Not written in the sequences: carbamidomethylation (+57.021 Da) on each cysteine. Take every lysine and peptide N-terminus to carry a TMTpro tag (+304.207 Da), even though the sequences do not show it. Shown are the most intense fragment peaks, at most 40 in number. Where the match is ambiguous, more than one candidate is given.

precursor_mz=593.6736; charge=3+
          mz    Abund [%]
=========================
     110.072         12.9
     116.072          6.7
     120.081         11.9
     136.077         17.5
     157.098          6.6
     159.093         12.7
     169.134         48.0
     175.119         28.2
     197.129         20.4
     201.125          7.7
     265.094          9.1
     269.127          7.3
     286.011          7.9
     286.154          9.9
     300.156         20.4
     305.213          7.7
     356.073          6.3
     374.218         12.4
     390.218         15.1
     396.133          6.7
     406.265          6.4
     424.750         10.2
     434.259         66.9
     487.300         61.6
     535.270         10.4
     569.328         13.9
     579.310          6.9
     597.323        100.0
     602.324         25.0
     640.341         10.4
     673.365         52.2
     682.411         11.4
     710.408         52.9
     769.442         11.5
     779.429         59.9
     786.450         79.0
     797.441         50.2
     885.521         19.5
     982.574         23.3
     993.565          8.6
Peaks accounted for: imm(Y) 136.08, int(PV-CO) 169.13, y1 175.12, int(PV) 197.13, int(LS) 201.13, y2-NH3 286.15, int(LAD) 300.16, whole tag 305.21, y3 374.22, a1 406.27, b1 434.26, y4 487.30, a2 569.33, b2-H2O 579.31, b2 597.32, y5 602.32, y6 673.37, a3 682.41, b3 710.41, a4 769.44, b4-H2O 779.43, y7 786.45, b4 797.44, y8 885.52, y9 982.57, b6 993.57
Hits:
  EYLSPVLADLAQR - confident
Error: +5.1 ppm
Share of listed intensity explained: 86%
Backbone bonds with an ion: 11 of 12
Species: Mus musculus
Stretches of unproven order: A11-Q12

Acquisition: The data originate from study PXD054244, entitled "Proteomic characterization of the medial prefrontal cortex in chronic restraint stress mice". Organism of origin: Mus musculus. Recorded for this sample: material: medial prefrontal cortex. Cleaved with trypsin. Mass spectrometer: Orbitrap Fusion Lumos.